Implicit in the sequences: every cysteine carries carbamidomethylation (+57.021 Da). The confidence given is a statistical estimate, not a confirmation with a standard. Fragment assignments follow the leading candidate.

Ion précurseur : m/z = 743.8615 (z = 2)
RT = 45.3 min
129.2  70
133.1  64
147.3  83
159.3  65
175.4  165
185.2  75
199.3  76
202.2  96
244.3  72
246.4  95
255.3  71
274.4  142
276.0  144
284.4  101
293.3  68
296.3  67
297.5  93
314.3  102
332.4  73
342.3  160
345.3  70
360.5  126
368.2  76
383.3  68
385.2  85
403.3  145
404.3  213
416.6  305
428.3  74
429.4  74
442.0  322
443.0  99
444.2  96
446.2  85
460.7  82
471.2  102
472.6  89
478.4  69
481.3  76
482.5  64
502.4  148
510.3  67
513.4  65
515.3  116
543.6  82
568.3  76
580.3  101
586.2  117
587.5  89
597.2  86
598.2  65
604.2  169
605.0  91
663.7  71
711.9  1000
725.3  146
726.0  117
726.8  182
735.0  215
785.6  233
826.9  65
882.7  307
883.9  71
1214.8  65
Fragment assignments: y1 +R (175.4), y2 +V (274.4), y3 +E (403.3), y4 +V (502.4), y7 +PSV (785.6), y8 +P (882.7), y8^2 (442.0), b2 +AS (159.3), b4 +NS (360.5), b6 +ED (604.2), b3-18 (255.3), b4-18 (342.3), b5-18 (471.2), b6-18 (586.2), b6-17 (587.5), a4 (332.4)
ID: ASNSEDPPSVVEVR isolated at M+1
Confidence: fairly confident
Modified residues: none
Molecular formula: C61H100N18O25
Calculated mass: 1484.7107 Da
Bond coverage: 8 of 13
Neutral mass: 1485.708 Da (M+1 peak)

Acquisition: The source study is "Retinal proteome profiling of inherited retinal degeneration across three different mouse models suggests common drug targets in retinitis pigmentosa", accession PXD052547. The sample comes from Mus musculus. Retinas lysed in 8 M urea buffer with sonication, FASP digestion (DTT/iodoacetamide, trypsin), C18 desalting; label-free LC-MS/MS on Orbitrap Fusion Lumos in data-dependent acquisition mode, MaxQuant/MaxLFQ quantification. Experimental condition: material: retina; genotype: RhoP23H/WT heterozygous; health: retinitis pigmentosa model (autosomal dominant). The enzyme used for digestion was trypsin. Fragmentation by HCD; spectra measured on Orbitrap Fusion Lumos. Low-resolution MS/MS; allow 0.5 m/z on fragment masses.